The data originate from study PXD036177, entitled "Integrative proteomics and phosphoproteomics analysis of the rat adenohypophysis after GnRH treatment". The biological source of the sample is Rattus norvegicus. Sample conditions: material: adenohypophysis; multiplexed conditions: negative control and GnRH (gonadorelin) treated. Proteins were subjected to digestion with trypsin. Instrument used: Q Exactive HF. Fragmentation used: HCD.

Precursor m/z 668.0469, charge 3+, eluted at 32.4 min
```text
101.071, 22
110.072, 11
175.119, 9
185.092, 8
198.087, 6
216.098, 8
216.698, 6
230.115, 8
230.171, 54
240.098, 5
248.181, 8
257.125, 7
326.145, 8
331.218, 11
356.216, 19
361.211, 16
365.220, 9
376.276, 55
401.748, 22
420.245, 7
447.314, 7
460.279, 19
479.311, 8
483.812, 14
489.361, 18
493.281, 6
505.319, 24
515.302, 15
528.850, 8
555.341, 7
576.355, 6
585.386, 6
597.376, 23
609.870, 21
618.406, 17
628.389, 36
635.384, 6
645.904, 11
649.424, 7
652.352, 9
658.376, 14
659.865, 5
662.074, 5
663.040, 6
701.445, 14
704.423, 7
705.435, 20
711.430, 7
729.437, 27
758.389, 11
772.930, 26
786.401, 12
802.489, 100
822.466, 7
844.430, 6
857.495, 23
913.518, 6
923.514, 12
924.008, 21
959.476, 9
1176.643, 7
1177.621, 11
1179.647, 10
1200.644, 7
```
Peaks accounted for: 376.276 y1 | 505.319 y2 | 618.406 y3 | 705.435 y4 | 802.489 y5 | 401.748 y5++ | 331.218 b1 | 515.302 b3 | 628.389 b4 | 729.437 b5 | 857.495 b6 | 1200.644 b9 | 913.518 y6-NH3 | 711.430 b5-H2O | 701.445 a5 | 101.071 Q immonium | 230.171 cleaved tag
Proposed sequence: [TMT6plex]-TPSLTQQSQPSLEK[TMT6plex] (99%)
Chemical formula: C81[13C]8H150N20[15N]2O29
Monoisotopic mass: 2001.1148 Da
Backbone bonds with an ion: 10 of 13
Neutral mass: 2001.119 Da